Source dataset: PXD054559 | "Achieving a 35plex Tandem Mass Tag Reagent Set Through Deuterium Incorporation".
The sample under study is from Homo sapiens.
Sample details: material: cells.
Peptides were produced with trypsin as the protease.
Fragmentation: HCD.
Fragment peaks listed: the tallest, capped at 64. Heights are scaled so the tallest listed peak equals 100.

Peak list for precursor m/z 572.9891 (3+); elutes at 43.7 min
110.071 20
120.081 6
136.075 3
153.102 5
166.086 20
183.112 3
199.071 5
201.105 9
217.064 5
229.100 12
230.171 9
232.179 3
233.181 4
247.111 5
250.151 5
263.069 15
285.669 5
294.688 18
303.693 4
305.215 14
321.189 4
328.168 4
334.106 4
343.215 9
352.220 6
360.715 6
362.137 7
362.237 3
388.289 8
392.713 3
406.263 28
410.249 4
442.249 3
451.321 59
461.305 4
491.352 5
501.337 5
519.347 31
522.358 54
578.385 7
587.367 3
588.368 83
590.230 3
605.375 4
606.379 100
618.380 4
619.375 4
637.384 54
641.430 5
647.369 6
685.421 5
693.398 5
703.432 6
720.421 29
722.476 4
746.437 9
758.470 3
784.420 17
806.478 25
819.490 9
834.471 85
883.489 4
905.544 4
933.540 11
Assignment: [TMTpro]-TISPMVM[Oxidation]DAK[TMTpro]
Probability: 0.99
Alternative assignments: nothing close
Calculated monoisotopic mass: 1715.9447 Da; Share of listed intensity explained: 79%; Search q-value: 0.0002; Taxon: Homo sapiens; Order not shown by the fragments: none
Annotated peaks: 201.105 -> int(PM-CO) | 229.100 -> int(PM) | 247.111 -> int(VM[Oxidation]) | 263.069 -> int(M[Oxidation]D) | 305.215 -> whole tag | 328.168 -> int(PMV) | 334.106 -> int(M[Oxidation]DA) | 360.715 -> y4-CH4SO++ | 362.137 -> int(VM[Oxidation]D) | 392.713 -> y4++ | 406.263 -> b1 | 410.249 -> y5-CH4SO++ | 442.249 -> y5++ | 451.321 -> y1 | 491.352 -> a2 | 501.337 -> b2-H2O | 519.347 -> b2 | 522.358 -> y2 | 578.385 -> a3 | 588.368 -> b3-H2O | 590.230 -> int(PMVM[Oxidation]D) | 606.379 -> b3 | 619.375 -> y3-H2O | 637.384 -> y3 | 685.421 -> b4-H2O | 703.432 -> b4 | 720.421 -> y4-CH4SO | 784.420 -> y4 | 806.478 -> a5 | 819.490 -> y5-CH4SO | 834.471 -> b5 | 883.489 -> y5 | 905.544 -> a6 | 933.540 -> b6